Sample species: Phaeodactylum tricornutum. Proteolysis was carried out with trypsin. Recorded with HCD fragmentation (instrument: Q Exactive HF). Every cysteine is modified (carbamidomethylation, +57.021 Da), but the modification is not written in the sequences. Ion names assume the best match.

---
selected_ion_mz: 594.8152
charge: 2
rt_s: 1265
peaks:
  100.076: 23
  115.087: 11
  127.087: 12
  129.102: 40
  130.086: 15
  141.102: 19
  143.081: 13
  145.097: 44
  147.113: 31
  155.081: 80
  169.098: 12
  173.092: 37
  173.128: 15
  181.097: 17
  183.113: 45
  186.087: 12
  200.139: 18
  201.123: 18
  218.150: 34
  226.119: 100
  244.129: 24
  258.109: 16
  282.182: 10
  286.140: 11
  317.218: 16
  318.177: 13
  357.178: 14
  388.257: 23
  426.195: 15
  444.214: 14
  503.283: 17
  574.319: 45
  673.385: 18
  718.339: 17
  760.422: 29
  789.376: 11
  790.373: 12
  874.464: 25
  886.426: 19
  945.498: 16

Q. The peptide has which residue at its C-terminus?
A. It is lysine (K).

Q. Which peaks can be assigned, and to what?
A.
* 115.087 = int AA-CO
* 129.102 = y_1-H2O
* 130.086 = y_1-NH3
* 143.081 = int AA
* 145.097 = a_2
* 147.113 = y_1
* 155.081 = b_2-H2O
* 173.092 = b_2
* 186.087 = int AN
* 200.139 = y_2-H2O
* 201.123 = y_2-NH3
* 218.150 = y_2
* 226.119 = b_3-H2O
* 244.129 = b_3
* 258.109 = int ADA
* 286.140 = int VAD
* 317.218 = y_3
* 357.178 = int VADA
* 388.257 = y_4
* 503.283 = y_5
* 574.319 = y_6
* 673.385 = y_7
* 760.422 = y_8
* 874.464 = y_9
* 945.498 = y_10

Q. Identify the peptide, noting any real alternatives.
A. ATAANSVADAVAK [high, 99%]
Further peaks fit a co-eluting peptide: VTVPAGVEDGNK, charge 2, m/z 593.31; its peaks: y_3 318.177, y_7 718.339, y_8 789.376, y_9 886.426